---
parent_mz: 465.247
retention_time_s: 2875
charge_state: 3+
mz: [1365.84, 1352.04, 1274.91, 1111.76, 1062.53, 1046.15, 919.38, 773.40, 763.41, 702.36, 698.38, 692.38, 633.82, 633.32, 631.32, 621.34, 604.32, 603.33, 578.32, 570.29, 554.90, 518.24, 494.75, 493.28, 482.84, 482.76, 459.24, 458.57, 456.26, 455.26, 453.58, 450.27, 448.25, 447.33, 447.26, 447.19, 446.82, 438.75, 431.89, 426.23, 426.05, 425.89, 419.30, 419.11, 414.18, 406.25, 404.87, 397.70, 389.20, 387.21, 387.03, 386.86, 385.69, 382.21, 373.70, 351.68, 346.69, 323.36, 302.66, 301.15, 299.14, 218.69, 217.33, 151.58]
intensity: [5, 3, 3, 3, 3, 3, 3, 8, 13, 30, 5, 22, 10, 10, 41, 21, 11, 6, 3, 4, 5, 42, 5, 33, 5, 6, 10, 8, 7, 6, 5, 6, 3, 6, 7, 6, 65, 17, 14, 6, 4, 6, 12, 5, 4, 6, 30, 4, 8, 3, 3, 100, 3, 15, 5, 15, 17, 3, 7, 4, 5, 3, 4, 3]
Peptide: RTMELAAQSMKK
Estimated confidence: high
Alternative assignments: none found
Mods: none | Chemical formula: C57H104N18O18S2 | Share of listed intensity explained: 45% | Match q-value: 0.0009 | Species: Homo sapiens
Matched peaks: y5-NH3++ at 302.66, y6++ at 346.69, b6++ at 351.68, y7-NH3++ at 373.70, y7++ at 382.21, b7++ at 387.21, b3 at 389.20, y3 at 406.25, y8++ at 438.75, p-H2O+++ at 459.24, y4 at 493.28, b9++ at 494.75, b4 at 518.24, y5-H2O at 603.33, y5-NH3 at 604.32, y5 at 621.34, b5 at 631.32, y6 at 692.38, b6 at 702.36, y7 at 763.41, b7 at 773.40

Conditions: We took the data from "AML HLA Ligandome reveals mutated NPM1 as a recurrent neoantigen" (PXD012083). Species of origin: Homo sapiens. Cell lysis, HLA class I capture with W6/32 or HLA-DR capture with L243 on Protein A Sepharose, acetic acid elution, MWCO filtration, C18 StageTip desalting; nanoLC-MS/MS on in-house C18 columns, Orbitrap Elite (patients) or Fusion Lumos (cell lines). Conditions of this sample: material: peripheral blood mononuclear cells; clinical group: acute myeloid leukemia; extract: HLA-bound peptides (immunoprecipitation). The peptides were measured without protease digestion. Fragmentation: CID.